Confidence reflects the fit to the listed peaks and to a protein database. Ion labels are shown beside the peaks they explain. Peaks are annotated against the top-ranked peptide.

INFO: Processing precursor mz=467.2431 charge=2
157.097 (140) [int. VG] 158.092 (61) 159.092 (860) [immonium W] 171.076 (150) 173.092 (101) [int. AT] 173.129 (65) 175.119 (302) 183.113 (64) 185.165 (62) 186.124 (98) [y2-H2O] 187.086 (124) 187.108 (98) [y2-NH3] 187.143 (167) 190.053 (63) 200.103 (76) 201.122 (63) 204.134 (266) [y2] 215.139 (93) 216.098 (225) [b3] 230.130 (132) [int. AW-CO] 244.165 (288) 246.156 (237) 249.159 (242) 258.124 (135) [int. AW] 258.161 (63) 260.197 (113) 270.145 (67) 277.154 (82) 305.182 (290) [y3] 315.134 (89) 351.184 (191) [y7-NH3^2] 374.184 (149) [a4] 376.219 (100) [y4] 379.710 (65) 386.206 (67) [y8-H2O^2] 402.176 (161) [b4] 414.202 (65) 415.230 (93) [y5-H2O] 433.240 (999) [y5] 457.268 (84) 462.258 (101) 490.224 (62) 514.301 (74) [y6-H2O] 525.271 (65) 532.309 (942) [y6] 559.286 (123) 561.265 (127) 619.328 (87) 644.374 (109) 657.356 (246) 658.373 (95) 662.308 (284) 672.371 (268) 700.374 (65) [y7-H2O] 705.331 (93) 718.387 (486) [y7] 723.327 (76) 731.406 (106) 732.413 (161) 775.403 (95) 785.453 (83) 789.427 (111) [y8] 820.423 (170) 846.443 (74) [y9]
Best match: SGAWVGATGK - 99%
PTMs: none
Monoisotopic mass: 932.4716 Da
Precursor error: +0.1 ppm
Share of listed intensity explained: 54%
Cleavages seen: 8 of 9
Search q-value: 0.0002
Measured neutral mass: 932.472 Da

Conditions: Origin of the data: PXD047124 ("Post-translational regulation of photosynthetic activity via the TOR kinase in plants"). The sample derives from Nicotiana benthamiana. Recorded for this sample: material: leaf; treatment: biotin labelling; time: 2 h; extract: streptavidin enrichment of biotinylated proteins. Digested with trypsin. The measurements used Q Exactive as the mass spectrometer and HCD for fragmentation.